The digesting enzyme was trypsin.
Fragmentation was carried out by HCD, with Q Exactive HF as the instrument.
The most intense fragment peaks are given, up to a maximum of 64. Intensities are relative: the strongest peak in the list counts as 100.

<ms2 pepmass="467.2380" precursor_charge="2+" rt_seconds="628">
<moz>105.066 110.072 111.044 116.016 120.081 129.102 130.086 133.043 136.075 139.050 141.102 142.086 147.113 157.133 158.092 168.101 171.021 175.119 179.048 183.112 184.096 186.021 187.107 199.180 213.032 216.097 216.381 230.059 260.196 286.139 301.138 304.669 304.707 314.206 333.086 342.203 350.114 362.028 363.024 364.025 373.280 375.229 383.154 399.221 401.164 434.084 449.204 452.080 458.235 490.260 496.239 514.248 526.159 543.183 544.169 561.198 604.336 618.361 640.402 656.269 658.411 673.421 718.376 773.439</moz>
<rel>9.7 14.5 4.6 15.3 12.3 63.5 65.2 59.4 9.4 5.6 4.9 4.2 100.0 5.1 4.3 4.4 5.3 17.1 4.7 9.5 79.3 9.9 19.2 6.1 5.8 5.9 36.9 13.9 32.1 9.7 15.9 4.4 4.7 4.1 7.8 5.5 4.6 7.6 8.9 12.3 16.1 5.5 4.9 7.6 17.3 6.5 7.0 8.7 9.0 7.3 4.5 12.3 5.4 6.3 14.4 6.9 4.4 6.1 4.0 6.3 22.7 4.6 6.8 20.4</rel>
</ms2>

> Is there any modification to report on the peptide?
Yes. To be listed: carbamidomethylation on C1 and succinylation on K4.

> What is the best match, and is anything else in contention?
C(cam)DGK(succ)LIK
Estimated confidence: almost certain, 99%

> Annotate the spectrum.
y1-H2O+: 129.10
y1-NH3+: 130.09
a1+: 133.04
y1+: 147.11
y2+: 260.20
b3+: 333.09
y3+: 373.28
internal GK(succ)L: 399.22
internal DGK(succ): 401.16
precursor-H2O++: 458.24
internal DGK(succ)L: 514.25
b4-H2O+: 543.18
b4-NH3+: 544.17
b4+: 561.20
b5-H2O+: 656.27
y5+: 658.41
y6+: 773.44